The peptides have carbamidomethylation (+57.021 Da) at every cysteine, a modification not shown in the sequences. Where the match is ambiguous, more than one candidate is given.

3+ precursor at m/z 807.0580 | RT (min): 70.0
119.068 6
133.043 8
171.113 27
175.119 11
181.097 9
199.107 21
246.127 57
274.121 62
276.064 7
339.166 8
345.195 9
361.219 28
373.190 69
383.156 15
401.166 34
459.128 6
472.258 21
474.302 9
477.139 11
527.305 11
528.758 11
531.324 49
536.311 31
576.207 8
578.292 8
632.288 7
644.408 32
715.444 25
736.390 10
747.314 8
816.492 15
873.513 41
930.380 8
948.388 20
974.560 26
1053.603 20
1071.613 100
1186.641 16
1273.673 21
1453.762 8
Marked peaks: 133.04 -> a1, 171.11 -> int(LG), 175.12 -> y1, 181.10 -> int(PT-H2O), 199.11 -> int(PT), 246.13 -> a2, 274.12 -> b2, 276.06 -> int(CD), 345.20 -> a3, 361.22 -> y3, 373.19 -> b3, 401.17 -> int(PTSD), 472.26 -> b4, 474.30 -> y4, 477.14 -> int(CDSN), 527.31 -> y11-H2O^2, 531.32 -> y5, 536.31 -> y11^2, 632.29 -> b5, 644.41 -> y6, 715.44 -> y7, 736.39 -> y15^2, 747.31 -> b6, 816.49 -> y8, 873.51 -> y9, 930.38 -> b8-H2O, 948.39 -> b8, 974.56 -> y10, 1053.60 -> y11-H2O, 1071.61 -> y11, 1186.64 -> y12, 1273.67 -> y13, 1453.76 -> y15-H2O
Proposed sequence: CLVVCDSNPTSDPTGTALGISVR
Assignment confidence: confident, 99%
Modified residues: only the fixed ones | Chemical formula: C99H167N29O37S2 | Mass error: +0.1 ppm | Taxon: Sus scrofa

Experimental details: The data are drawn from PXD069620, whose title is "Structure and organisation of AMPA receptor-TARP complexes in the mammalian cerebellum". The material is from Sus scrofa domesticus. Sample details: material: cerebellar synaptosome AMPA receptor complexes; treatment: GluA4 nanobody (Nb74) pull-down. Protease for the digest: trypsin. The spectra come from Q Exactive Plus, and fragmentation was by HCD.